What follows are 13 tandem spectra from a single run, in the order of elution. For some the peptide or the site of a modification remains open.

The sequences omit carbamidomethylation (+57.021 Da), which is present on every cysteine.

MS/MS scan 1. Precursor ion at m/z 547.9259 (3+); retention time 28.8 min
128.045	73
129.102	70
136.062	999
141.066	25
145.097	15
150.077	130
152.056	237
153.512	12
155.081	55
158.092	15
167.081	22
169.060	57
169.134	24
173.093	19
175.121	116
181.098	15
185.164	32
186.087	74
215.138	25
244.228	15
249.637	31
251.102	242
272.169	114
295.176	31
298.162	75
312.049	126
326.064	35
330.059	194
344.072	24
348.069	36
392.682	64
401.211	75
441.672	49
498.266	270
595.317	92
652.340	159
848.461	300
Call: ANESS[+79.9663]PKPVGPPPER [medium] or ANES[+79.9663]SPKPVGPPPER [very low]
Same sequence; the site is what is uncertain.
Fragment assignments (best match):
128.045	73 = ?
129.102	70 = ?
136.062	999 = ?
141.066	25 = ?
145.097	15 = ?
150.077	130 = ?
152.056	237 = ?
153.512	12 = ?
155.081	55 = ?
158.092	15 = a2
167.081	22 = ?
169.060	57 = b2-NH3
169.134	24 = ?
173.093	19 = ?
175.121	116 = y1
181.098	15 = ?
185.164	32 = ?
186.087	74 = b2
215.138	25 = ?
244.228	15 = ?
249.637	31 = y4(2+)
251.102	242 = ?
272.169	114 = ?
295.176	31 = ?
298.162	75 = y5(2+)
312.049	126 = ?
326.064	35 = ?
330.059	194 = ?
344.072	24 = ?
348.069	36 = ?
392.682	64 = ?
401.211	75 = y3
441.672	49 = ?
498.266	270 = y4
595.317	92 = y5
652.340	159 = y6
848.461	300 = y8

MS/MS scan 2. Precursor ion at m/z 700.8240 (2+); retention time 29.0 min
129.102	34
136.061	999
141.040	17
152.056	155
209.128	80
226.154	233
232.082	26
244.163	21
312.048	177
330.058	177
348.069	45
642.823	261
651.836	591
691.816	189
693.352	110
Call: KPS[+79.9663]DSLSVASSSR [very low] or KPSDS[+79.9663]LSVASSSR [very low]
Same sequence; the site is what is uncertain.
Fragment assignments (best match):
129.102	34 = ?
136.061	999 = ?
141.040	17 = ?
152.056	155 = ?
209.128	80 = b2-NH3
226.154	233 = b2
232.082	26 = ?
244.163	21 = ?
312.048	177 = ?
330.058	177 = ?
348.069	45 = ?
642.823	261 = ?
651.836	591 = precursor-H3PO4(2+)
691.816	189 = precursor-H2O(2+)
693.352	110 = y7

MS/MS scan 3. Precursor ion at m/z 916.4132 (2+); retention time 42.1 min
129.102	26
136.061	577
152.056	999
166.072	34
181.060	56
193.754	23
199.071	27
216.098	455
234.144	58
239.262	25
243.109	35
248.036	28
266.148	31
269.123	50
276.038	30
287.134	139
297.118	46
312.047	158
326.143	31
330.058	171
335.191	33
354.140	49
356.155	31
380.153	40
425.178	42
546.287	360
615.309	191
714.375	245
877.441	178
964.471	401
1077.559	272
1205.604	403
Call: SQANGAGALSYVS[+79.9663]PNTSK [high]
Fragment assignments:
129.102	26 = y1-H2O
136.061	577 = ?
152.056	999 = ?
166.072	34 = ?
181.060	56 = ?
193.754	23 = ?
199.071	27 = b2-NH3
216.098	455 = b2
234.144	58 = y2
239.262	25 = ?
243.109	35 = int. ANG
248.036	28 = ?
266.148	31 = ?
269.123	50 = b3-H2O
276.038	30 = ?
287.134	139 = b3
297.118	46 = ?
312.047	158 = ?
326.143	31 = ?
330.058	171 = ?
335.191	33 = y3
354.140	49 = ?
356.155	31 = ?
380.153	40 = ?
425.178	42 = ?
546.287	360 = y5
615.309	191 = y6-H3PO4
714.375	245 = y7-H3PO4
877.441	178 = y8-H3PO4
964.471	401 = y9-H3PO4
1077.559	272 = y10-H3PO4
1205.604	403 = y12-H3PO4

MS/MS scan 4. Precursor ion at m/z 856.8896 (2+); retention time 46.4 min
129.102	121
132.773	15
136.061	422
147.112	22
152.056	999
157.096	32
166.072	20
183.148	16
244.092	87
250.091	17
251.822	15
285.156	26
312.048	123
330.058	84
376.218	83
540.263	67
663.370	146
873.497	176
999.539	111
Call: GVQDSEGS[+79.9663]PISSLTQK [fairly high]
Fragment assignments:
129.102	121 = a2
132.773	15 = ?
136.061	422 = ?
147.112	22 = y1
152.056	999 = ?
157.096	32 = b2
166.072	20 = ?
183.148	16 = ?
244.092	87 = ?
250.091	17 = ?
251.822	15 = ?
285.156	26 = b3
312.048	123 = ?
330.058	84 = ?
376.218	83 = y3
540.263	67 = y10-H2O(2+)
663.370	146 = y6
873.497	176 = y8
999.539	111 = y10-H3PO4

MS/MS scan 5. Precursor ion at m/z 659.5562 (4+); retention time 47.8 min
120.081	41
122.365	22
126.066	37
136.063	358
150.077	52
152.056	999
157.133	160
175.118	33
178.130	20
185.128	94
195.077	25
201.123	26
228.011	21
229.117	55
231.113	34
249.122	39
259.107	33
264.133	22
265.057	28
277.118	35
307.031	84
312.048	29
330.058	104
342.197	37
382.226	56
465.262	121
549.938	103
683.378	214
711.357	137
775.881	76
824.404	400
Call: ALVEFESNPEETREPGS[+79.9663]PPSVQR [medium] or ALVEFESNPEET[+79.9663]REPGSPPSVQR [very low]
Same sequence; the site is what is uncertain.
Fragment assignments (best match):
120.081	41 = Imm-F
122.365	22 = ?
126.066	37 = ?
136.063	358 = ?
150.077	52 = ?
152.056	999 = ?
157.133	160 = a2
175.118	33 = y1
178.130	20 = ?
185.128	94 = b2
195.077	25 = ?
201.123	26 = ?
228.011	21 = ?
229.117	55 = ?
231.113	34 = ?
249.122	39 = ?
259.107	33 = ?
264.133	22 = ?
265.057	28 = ?
277.118	35 = ?
307.031	84 = ?
312.048	29 = ?
330.058	104 = ?
342.197	37 = y6(2+)
382.226	56 = ?
465.262	121 = ?
549.938	103 = ?
683.378	214 = y6
711.357	137 = y13-H3PO4(2+)
775.881	76 = y14-H3PO4(2+)
824.404	400 = y15-H3PO4(2+)

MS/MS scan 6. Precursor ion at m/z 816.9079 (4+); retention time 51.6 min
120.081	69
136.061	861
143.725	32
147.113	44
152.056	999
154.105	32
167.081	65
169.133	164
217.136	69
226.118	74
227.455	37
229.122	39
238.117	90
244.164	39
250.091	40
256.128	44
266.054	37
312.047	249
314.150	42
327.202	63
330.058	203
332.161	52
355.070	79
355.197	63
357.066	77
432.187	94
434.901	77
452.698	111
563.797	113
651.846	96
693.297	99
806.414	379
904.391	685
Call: LMSLLTSPHQPPPPPPASASPSAVPNGPQS[+79.9663]PK [low]
Fragment assignments:
120.081	69 = ?
136.061	861 = ?
143.725	32 = ?
147.113	44 = y1
152.056	999 = ?
154.105	32 = ?
167.081	65 = ?
169.133	164 = ?
217.136	69 = a2
226.118	74 = ?
227.455	37 = ?
229.122	39 = ?
238.117	90 = int. PAS-H2O
244.164	39 = y2
250.091	40 = ?
256.128	44 = int. PAS
266.054	37 = ?
312.047	249 = ?
314.150	42 = b3-H2O
327.202	63 = ?
330.058	203 = ?
332.161	52 = b3
355.070	79 = ?
355.197	63 = int. PSAV
357.066	77 = ?
432.187	94 = ?
434.901	77 = ?
452.698	111 = y8(2+)
563.797	113 = ?
651.846	96 = b12(2+)
693.297	99 = y6
806.414	379 = y8-H3PO4
904.391	685 = y8

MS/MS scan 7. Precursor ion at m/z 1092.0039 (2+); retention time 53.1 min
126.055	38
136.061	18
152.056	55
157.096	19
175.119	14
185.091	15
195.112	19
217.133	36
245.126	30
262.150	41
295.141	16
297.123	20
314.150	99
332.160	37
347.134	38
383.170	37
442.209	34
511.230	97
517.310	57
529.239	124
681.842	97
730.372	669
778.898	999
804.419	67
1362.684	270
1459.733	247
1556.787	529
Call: AGS[+79.9663]PFSPPPSSSSLTGEAAISR [medium] or AGSPFS[+79.9663]PPPSSSSLTGEAAISR [very low]
Same sequence; the site is what is uncertain.
Fragment assignments (best match):
126.055	38 = ?
136.061	18 = ?
152.056	55 = ?
157.096	19 = int. SP-CO
175.119	14 = y1
185.091	15 = int. SP
195.112	19 = int. PP
217.133	36 = ?
245.126	30 = y2-NH3
262.150	41 = y2
295.141	16 = b4-H3PO4
297.123	20 = ?
314.150	99 = int. PFS-H2O
332.160	37 = int. PFS
347.134	38 = ?
383.170	37 = ?
442.209	34 = b5-H3PO4
511.230	97 = ?
517.310	57 = y5
529.239	124 = b6-H3PO4
681.842	97 = y14(2+)
730.372	669 = y15(2+)
778.898	999 = y16(2+)
804.419	67 = y8
1362.684	270 = y14
1459.733	247 = y15
1556.787	529 = y16

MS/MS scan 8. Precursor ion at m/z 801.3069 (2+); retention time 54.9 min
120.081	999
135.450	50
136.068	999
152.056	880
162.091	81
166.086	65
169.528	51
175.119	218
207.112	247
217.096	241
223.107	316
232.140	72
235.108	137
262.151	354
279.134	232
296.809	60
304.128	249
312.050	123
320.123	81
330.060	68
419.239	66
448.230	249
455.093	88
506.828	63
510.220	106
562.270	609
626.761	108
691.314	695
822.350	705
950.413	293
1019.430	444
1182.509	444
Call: FSSYS[+79.9663]QMENWSR [high]
Fragment assignments:
120.081	999 = Imm-F
135.450	50 = ?
136.068	999 = ?
152.056	880 = ?
162.091	81 = ?
166.086	65 = ?
169.528	51 = ?
175.119	218 = y1
207.112	247 = a2
217.096	241 = b2-H2O
223.107	316 = ?
232.140	72 = ?
235.108	137 = b2
262.151	354 = y2
279.134	232 = ?
296.809	60 = ?
304.128	249 = b3-H2O
312.050	123 = ?
320.123	81 = ?
330.060	68 = ?
419.239	66 = ?
448.230	249 = y3
455.093	88 = ?
506.828	63 = ?
510.220	106 = y8-H3PO4(2+)
562.270	609 = y4
626.761	108 = ?
691.314	695 = y5
822.350	705 = y6
950.413	293 = y7
1019.430	444 = y8-H3PO4
1182.509	444 = ?

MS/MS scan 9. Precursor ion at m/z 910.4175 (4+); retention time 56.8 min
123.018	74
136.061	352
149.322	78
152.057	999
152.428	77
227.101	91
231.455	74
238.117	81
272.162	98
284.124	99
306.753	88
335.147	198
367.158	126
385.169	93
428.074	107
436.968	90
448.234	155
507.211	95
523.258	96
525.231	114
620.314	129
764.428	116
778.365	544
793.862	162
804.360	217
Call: LASPSGSTSSGLEVVAPEGTSAPGGGPGTLDDS[+79.9663]ATICR [low]
Fragment assignments:
123.018	74 = ?
136.061	352 = ?
149.322	78 = ?
152.057	999 = ?
152.428	77 = ?
227.101	91 = ?
231.455	74 = ?
238.117	81 = ?
272.162	98 = b3
284.124	99 = int. PEG
306.753	88 = ?
335.147	198 = y2
367.158	126 = ?
385.169	93 = int. PEGT
428.074	107 = ?
436.968	90 = ?
448.234	155 = y3
507.211	95 = ?
523.258	96 = ?
525.231	114 = ?
620.314	129 = y5
764.428	116 = ?
778.365	544 = y16-H3PO4(2+)
793.862	162 = ?
804.360	217 = y7-H3PO4

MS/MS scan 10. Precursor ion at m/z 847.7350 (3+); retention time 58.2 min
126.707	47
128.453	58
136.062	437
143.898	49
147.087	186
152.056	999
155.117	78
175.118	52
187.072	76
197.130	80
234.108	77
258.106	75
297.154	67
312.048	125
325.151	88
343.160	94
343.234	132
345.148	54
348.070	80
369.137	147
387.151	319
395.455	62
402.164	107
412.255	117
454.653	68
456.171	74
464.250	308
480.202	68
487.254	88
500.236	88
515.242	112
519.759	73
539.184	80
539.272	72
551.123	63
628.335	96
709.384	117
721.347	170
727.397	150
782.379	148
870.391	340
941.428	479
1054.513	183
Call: TDQGILVTNQDACALASSVSS[+79.9663]PVK [medium]
Fragment assignments:
126.707	47 = ?
128.453	58 = ?
136.062	437 = ?
143.898	49 = ?
147.087	186 = ?
152.056	999 = ?
155.117	78 = ?
175.118	52 = ?
187.072	76 = ?
197.130	80 = ?
234.108	77 = ?
258.106	75 = ?
297.154	67 = ?
312.048	125 = ?
325.151	88 = ?
343.160	94 = ?
343.234	132 = y3
345.148	54 = ?
348.070	80 = ?
369.137	147 = ?
387.151	319 = ?
395.455	62 = ?
402.164	107 = b4
412.255	117 = y4-H3PO4
454.653	68 = ?
456.171	74 = ?
464.250	308 = ?
480.202	68 = ?
487.254	88 = ?
500.236	88 = ?
515.242	112 = b5
519.759	73 = ?
539.184	80 = ?
539.272	72 = ?
551.123	63 = ?
628.335	96 = b6
709.384	117 = b7-H2O
721.347	170 = ?
727.397	150 = b7
782.379	148 = ?
870.391	340 = y8
941.428	479 = y9
1054.513	183 = y10

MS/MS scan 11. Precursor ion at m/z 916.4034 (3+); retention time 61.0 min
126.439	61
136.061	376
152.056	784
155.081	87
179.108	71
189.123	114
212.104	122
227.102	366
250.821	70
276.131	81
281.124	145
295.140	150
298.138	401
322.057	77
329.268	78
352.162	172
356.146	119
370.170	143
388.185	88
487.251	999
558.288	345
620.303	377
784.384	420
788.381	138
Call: FQSCLSPEEPAPES[+79.9663]PQVPEAPGGSAV [low] or FQSCLS[+79.9663]PEEPAPESPQVPEAPGGSAV [very low]
Same sequence; the site is what is uncertain.
Fragment assignments (best match):
126.439	61 = ?
136.061	376 = ?
152.056	784 = ?
155.081	87 = ?
179.108	71 = ?
189.123	114 = y2
212.104	122 = int. PGG
227.102	366 = ?
250.821	70 = ?
276.131	81 = b2
281.124	145 = ?
295.140	150 = ?
298.138	401 = int. EPA
322.057	77 = ?
329.268	78 = ?
352.162	172 = ?
356.146	119 = int. PEE
370.170	143 = int. PGGSA
388.185	88 = ?
487.251	999 = y6
558.288	345 = y7
620.303	377 = ?
784.384	420 = y9
788.381	138 = ?

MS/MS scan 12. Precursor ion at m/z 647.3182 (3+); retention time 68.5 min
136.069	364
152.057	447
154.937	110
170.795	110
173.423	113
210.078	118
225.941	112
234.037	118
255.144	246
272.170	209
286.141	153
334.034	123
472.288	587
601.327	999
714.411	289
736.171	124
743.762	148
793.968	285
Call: LDGLVET[+79.9663]PTGYIESLPR [medium] or LDGLVETPT[+79.9663]GYIESLPR [very low] or LDGLVETPTGY[+79.9663]IESLPR [very low]
Same sequence; the site is what is uncertain.
Fragment assignments (best match):
136.069	364 = ?
152.057	447 = ?
154.937	110 = ?
170.795	110 = ?
173.423	113 = ?
210.078	118 = ?
225.941	112 = ?
234.037	118 = ?
255.144	246 = y2-NH3
272.170	209 = y2
286.141	153 = b3
334.034	123 = ?
472.288	587 = y4
601.327	999 = y5
714.411	289 = y6
736.171	124 = ?
743.762	148 = ?
793.968	285 = ?

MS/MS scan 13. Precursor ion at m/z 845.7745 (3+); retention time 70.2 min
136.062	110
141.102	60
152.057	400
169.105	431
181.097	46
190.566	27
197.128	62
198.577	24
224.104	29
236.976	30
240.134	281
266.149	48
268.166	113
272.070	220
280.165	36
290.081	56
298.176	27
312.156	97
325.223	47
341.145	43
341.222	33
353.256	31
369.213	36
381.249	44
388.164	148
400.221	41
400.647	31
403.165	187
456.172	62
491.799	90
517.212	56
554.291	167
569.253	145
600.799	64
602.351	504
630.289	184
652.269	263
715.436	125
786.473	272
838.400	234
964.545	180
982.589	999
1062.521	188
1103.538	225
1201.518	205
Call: DPAGDISVT[+79.9663]PPAPAALPVALPTVASK [medium] or DPAGDIS[+79.9663]VTPPAPAALPVALPTVASK [very low]
Same sequence; the site is what is uncertain.
Fragment assignments (best match):
136.062	110 = ?
141.102	60 = ?
152.057	400 = ?
169.105	431 = ?
181.097	46 = ?
190.566	27 = ?
197.128	62 = int. PV
198.577	24 = ?
224.104	29 = ?
236.976	30 = ?
240.134	281 = int. APA
266.149	48 = int. PPA
268.166	113 = int. PVA
272.070	220 = ?
280.165	36 = int. PTV-H2O
290.081	56 = ?
298.176	27 = int. PTV
312.156	97 = ?
325.223	47 = ?
341.145	43 = b4
341.222	33 = ?
353.256	31 = ?
369.213	36 = int. PTVA
381.249	44 = int. ALPV
388.164	148 = ?
400.221	41 = ?
400.647	31 = ?
403.165	187 = ?
456.172	62 = b5
491.799	90 = y10(2+)
517.212	56 = ?
554.291	167 = ?
569.253	145 = b6
600.799	64 = ?
602.351	504 = y6
630.289	184 = ?
652.269	263 = ?
715.436	125 = y7
786.473	272 = y8
838.400	234 = b9-H3PO4
964.545	180 = ?
982.589	999 = y10
1062.521	188 = ?
1103.538	225 = b12-H3PO4
1201.518	205 = b12

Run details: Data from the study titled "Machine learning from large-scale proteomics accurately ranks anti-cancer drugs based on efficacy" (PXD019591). The sample was sourced from Homo sapiens. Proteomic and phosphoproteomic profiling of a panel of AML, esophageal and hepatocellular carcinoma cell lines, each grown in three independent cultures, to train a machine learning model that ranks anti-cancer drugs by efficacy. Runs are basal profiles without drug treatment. Experimental condition: material: cancer cell line. The sample was digested using trypsin. The instrument used was Q Exactive Plus.